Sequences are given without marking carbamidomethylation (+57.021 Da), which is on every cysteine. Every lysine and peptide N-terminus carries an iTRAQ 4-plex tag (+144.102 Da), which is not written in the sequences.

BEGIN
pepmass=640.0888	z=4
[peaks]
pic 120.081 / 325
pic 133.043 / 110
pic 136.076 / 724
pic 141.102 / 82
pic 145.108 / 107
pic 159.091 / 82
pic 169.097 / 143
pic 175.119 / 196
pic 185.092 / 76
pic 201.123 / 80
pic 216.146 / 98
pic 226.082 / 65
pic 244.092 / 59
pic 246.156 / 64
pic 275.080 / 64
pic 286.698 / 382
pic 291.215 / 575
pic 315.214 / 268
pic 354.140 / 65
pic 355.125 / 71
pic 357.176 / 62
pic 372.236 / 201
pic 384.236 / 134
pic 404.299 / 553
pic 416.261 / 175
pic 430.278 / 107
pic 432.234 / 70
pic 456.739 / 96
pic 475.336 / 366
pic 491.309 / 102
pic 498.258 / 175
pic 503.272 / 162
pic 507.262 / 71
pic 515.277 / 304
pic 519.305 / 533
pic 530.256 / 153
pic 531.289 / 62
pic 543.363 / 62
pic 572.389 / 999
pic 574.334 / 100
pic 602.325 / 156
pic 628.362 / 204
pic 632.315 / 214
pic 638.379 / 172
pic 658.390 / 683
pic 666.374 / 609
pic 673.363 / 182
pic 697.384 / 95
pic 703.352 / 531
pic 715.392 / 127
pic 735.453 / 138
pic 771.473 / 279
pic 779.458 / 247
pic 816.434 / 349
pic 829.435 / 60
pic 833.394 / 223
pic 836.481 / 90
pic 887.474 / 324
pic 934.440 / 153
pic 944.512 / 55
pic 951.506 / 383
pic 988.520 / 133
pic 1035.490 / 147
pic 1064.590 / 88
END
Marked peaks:
291.215	y1 +K
404.299	y2 +L
475.336	y3 +A
572.389	y4 +P
286.698	y4++
735.453	y5 +Y
372.236	b2 +VQ
519.305	b3 +F
666.374	b4 +F
779.458	b5 +I
836.481	b6 +G
951.506	b7 +D
1064.590	b8 +L
416.261	y6-NH3++
491.309	a3
638.379	a4
141.102	internal PA-CO
169.097	internal PA
244.092	internal QD
275.080	internal CN
357.176	internal QDL
120.081	immonium F
133.043	immonium C(cam)
136.076	immonium Y
145.108	tag ion
Assignment: VQFFIGDLCNQQDLYPALK
Confidence in the match: 99%
PTMs: only the fixed ones; Error: -1.1 ppm; Cleavages seen: 12 of 18; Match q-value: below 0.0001; Order not shown by the fragments: V1-Q2, C9-L14

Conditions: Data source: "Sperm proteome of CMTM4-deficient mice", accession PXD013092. Sample from Mus musculus. Sample conditions: material: sperm; itraq mix: Cmtm4 knockout and wild type. The digest was prepared with trypsin. Tandem mass spectra were obtained on Q Exactive.